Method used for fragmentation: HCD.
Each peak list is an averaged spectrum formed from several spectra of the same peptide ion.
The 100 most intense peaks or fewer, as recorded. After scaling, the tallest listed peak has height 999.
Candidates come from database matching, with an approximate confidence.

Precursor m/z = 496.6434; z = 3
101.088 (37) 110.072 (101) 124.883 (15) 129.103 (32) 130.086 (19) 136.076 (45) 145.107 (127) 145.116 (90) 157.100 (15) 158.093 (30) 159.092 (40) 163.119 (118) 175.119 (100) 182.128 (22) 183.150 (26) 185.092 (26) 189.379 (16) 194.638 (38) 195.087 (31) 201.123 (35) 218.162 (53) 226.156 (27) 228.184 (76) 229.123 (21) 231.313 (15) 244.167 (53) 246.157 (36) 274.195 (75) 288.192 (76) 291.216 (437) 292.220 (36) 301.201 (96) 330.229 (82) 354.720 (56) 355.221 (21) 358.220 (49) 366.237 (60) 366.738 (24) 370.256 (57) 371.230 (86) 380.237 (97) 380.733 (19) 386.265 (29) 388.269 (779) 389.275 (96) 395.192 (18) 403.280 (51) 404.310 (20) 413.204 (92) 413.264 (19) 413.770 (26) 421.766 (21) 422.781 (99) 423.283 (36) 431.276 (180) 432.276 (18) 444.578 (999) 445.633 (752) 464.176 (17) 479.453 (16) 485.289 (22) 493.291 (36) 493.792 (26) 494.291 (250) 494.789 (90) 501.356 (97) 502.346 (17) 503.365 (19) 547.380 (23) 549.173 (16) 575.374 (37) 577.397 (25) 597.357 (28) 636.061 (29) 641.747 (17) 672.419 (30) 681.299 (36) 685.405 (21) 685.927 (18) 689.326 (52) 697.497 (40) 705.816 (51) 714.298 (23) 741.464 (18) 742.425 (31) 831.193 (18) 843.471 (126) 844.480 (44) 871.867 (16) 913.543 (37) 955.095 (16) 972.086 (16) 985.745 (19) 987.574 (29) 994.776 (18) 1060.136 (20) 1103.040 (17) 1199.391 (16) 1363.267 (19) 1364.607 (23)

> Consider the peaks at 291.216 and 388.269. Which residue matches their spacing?
gap=97.053; residue=proline (P); residue mass=97.053

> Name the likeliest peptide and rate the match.
[iTRAQ4plex]-TGK[iTRAQ4plex]PSLDLPK[iTRAQ4plex] (prob. 99%)

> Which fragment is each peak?
mz,ion
145.107,intact tag
194.638,y2++
218.162,a1+
246.157,b1+
288.192,b3++
291.216,y1+
292.220,y1+ M+1
370.256,y2-H2O+
380.237,b5++
380.733,b5++ M+1
388.269,y2+
389.275,y2+ M+1
413.204,internal-PSLD
485.289,b7-H2O++
494.291,b7++
494.789,b7++ M+1
501.356,y3+
547.380,a3+
575.374,b3+
672.419,b4+
742.425,b5-NH3+
913.543,y7+
987.574,b7+

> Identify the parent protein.
Photosystem II CP47 reaction center protein (psbB, P56777), residues 128 to 137.